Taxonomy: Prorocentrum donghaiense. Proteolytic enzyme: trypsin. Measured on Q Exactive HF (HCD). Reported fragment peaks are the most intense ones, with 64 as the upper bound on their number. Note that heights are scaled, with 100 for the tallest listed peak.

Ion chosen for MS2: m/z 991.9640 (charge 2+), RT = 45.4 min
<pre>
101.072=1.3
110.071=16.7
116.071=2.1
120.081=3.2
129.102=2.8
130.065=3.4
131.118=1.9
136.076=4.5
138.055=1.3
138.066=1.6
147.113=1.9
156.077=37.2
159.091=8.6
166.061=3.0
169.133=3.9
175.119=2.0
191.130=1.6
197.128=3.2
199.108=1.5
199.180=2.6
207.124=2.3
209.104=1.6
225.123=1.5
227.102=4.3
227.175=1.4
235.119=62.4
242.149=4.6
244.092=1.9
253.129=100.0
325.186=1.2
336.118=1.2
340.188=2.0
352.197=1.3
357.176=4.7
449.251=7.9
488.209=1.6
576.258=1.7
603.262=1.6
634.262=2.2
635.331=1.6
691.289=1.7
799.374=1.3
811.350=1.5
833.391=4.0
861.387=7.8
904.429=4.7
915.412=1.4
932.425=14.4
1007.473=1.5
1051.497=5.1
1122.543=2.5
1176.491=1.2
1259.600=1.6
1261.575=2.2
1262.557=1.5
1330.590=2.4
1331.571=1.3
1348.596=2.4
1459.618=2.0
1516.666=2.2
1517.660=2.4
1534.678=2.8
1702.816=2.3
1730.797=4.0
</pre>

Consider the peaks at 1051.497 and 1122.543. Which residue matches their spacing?
A difference of 71.046 is observed; it matches alanine (A), residue mass 71.037.

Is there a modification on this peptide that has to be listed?
No.

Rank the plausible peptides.
  LQDYGFHAPTMSWPVPH - high, 99%

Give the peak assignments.
101.07: Imm-Q; 110.07: Imm-H; 120.08: Imm-F; 136.08: Imm-Y; 138.07: y1-H2O; 156.08: y1; 159.09: Imm-W; 169.13: PV-CO internal; 197.13: PV internal; 199.11: PT internal; 209.10: HA internal; 225.12: b2-NH3; 235.12: y2-H2O; 242.15: b2; 244.09: QD internal; 253.13: y2; 336.12: DYG internal; 352.20: y3; 357.18: b3; 449.25: y4; 603.26: PTMSW internal; 635.33: y5; 833.39: a7; 861.39: b7; 904.43: a8; 932.43: b8; 1051.50: y9; 1122.54: y10; 1259.60: y11; 1261.58: b11; 1330.59: b12-H2O; 1331.57: b12-NH3; 1348.60: b12; 1516.67: b13-H2O; 1517.66: b13-NH3; 1534.68: b13; 1730.80: b15

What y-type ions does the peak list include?
y1, y2, y3, y4, y5, y9, y10 and y11.

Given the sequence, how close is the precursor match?
Theoretical m/z 991.9645; mass error -0.5 ppm.

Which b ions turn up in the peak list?
b2, b3, b7, b8, b11, b12, b13 and b15.

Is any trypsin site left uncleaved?
Count: 0.